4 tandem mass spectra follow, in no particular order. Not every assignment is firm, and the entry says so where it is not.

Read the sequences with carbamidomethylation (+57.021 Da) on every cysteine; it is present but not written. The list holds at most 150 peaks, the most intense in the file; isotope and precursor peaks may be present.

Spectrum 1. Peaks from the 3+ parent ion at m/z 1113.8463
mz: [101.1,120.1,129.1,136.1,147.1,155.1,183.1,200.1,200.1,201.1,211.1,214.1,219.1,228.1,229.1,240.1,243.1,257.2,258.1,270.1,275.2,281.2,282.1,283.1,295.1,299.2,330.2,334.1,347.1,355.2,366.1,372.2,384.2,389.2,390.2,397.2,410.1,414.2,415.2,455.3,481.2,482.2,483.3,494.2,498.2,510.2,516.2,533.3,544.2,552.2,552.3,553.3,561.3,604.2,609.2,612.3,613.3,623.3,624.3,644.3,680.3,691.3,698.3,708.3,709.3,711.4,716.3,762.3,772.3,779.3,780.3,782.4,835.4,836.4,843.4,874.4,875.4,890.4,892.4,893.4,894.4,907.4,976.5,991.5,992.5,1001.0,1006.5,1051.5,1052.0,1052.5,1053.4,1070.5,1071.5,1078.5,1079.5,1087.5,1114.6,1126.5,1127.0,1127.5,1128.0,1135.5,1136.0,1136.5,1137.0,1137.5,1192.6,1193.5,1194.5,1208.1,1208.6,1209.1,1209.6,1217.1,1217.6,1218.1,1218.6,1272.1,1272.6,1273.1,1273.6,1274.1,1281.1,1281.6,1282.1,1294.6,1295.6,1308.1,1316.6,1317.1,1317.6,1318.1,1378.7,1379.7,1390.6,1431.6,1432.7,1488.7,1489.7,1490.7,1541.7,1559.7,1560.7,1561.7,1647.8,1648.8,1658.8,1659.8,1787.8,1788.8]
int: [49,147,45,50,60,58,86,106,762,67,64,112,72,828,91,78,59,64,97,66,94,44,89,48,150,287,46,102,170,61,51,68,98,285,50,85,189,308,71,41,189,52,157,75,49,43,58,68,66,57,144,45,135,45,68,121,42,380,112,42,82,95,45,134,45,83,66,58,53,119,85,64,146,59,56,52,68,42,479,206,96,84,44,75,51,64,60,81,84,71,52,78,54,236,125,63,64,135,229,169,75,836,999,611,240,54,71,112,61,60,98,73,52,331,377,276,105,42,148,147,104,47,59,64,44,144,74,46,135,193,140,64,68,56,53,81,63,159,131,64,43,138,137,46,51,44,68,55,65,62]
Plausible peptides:
  LDT[Phospho]AAATATVAQRLPPS[Phospho]EARAPDAPPPAAT[Phospho]AT | 40%
  LDT[Phospho]AAATATVAQRLPPS[Phospho]EARAPDAPPPAATAT[Phospho] | 25%
  LDT[Phospho]AAATAT[Phospho]VAQRLPPSEARAPDAPPPAAT[Phospho]AT | 10%
  LDT[Phospho]AAATAT[Phospho]VAQRLPPSEARAPDAPPPAATAT[Phospho] | 5%
These differ only in where the modification sits.
Peak assignments (top candidate): [(623.3, "b6"), (1217.6, "y13-H3PO4"), (410.1, "b3"), (481.2, "b4"), (1273.1, "y24++"), (120.1, "y1"), (552.3, "b5"), (1126.5, "b21++ or b22-H3PO4++"), (1316.6, "b25++ or b26-H3PO4++"), (708.3, "y7"), (624.3, "b6 iso1"), (991.5, "y10"), (372.2, "y3"), (211.1, "b2-H2O"), (482.2, "b4 iso1"), (992.5, "y10 iso1"), (553.3, "b5 iso1")]

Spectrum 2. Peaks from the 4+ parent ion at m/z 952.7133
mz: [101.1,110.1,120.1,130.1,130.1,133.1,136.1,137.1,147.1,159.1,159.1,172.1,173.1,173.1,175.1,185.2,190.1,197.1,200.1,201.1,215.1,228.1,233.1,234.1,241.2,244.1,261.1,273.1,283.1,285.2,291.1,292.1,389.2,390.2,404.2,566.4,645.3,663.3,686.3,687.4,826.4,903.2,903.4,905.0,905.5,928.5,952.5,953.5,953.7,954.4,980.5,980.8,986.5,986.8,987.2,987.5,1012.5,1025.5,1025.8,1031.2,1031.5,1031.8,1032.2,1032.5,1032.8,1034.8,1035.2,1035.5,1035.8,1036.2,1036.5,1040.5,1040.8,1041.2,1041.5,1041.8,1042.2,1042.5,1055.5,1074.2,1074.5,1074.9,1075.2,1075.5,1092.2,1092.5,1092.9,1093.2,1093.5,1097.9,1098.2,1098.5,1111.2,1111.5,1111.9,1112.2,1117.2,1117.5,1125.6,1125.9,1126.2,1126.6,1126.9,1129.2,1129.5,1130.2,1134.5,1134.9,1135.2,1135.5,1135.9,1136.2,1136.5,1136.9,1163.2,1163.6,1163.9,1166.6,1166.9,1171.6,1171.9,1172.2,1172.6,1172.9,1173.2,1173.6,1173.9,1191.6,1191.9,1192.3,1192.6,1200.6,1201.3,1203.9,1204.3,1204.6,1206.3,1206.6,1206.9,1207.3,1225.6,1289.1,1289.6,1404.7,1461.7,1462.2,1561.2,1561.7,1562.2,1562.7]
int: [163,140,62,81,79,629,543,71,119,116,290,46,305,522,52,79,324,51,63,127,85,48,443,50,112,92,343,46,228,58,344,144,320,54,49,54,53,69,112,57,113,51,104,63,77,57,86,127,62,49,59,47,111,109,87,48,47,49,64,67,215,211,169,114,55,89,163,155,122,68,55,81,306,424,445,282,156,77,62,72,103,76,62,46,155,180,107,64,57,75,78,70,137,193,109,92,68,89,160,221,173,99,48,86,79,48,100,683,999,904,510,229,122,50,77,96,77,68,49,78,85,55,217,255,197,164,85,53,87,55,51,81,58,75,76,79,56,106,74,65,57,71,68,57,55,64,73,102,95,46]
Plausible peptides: unidentified

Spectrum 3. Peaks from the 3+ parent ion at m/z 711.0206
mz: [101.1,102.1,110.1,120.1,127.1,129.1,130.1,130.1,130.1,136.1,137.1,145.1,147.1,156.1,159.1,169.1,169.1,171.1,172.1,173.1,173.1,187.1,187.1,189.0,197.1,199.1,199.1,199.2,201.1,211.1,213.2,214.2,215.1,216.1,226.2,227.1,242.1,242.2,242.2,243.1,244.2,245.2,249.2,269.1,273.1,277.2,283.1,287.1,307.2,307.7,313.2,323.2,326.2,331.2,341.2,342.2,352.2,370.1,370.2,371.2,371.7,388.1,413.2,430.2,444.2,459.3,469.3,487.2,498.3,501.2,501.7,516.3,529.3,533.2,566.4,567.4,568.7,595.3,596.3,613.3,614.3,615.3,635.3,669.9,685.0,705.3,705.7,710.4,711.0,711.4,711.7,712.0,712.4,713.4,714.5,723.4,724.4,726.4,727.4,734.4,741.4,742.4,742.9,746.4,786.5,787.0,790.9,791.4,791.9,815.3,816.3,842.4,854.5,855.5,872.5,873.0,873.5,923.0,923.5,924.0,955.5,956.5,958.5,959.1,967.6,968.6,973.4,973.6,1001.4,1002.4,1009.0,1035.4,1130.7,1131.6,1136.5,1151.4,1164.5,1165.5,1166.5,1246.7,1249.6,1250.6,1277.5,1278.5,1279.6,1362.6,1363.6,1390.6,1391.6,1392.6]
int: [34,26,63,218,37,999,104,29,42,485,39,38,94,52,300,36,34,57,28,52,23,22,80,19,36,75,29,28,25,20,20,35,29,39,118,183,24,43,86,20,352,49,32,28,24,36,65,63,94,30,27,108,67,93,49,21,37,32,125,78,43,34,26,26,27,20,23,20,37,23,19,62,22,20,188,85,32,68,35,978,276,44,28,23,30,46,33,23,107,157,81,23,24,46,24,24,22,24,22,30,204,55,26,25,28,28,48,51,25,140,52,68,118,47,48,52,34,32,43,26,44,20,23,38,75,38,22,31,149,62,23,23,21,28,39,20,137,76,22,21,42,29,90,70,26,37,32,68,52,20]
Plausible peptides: not identified

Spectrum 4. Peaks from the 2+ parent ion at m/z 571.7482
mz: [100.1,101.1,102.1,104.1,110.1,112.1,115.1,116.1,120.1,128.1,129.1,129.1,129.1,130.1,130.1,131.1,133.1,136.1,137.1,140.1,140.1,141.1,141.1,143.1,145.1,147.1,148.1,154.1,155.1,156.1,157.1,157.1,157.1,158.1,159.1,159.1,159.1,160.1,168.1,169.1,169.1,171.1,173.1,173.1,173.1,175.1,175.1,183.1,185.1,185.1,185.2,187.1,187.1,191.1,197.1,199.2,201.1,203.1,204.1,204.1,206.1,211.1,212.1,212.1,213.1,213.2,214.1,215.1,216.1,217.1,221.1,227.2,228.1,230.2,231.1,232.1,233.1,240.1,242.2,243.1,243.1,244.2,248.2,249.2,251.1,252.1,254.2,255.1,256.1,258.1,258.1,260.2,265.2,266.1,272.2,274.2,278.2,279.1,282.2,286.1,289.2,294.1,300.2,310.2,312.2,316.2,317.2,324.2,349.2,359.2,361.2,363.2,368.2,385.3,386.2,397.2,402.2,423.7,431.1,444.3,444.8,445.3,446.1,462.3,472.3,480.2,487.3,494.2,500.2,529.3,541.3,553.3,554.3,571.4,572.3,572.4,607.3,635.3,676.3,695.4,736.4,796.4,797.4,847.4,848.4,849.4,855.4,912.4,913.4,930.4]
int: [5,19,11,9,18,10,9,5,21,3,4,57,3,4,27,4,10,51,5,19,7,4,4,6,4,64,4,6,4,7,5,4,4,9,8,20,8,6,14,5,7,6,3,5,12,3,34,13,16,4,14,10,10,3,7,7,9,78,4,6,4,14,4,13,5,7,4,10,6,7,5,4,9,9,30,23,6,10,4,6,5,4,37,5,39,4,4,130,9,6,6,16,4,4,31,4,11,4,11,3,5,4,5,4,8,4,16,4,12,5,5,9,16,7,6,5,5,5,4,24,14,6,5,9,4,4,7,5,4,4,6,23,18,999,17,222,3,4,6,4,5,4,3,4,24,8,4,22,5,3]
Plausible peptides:
  DLY[Phospho]DM[Oxidation]FLK with an M+2 precursor | 98%
Cleavages seen: 3 of 7
Peak assignments: [(147.1, "y1"), (129.1, "y1-H2O"), (444.3, "a3"), (912.4, "y6"), (120.1, "immonium F"), (260.2, "y2"), (211.1, "b2-H2O"), (201.1, "a2"), (913.4, "y6 iso1")]

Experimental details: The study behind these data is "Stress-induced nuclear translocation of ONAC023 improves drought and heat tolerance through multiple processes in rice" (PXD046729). The biological source of the sample is Oryza sativa. Conditions of this sample: strain: Zhonghua 11 (japonica); material: seedlings; extract: anti-FLAG immunoprecipitation, in-gel trypsin digest. Measured on LTQ Orbitrap Velos. MS2 resolution: low (0.5 m/z tolerance).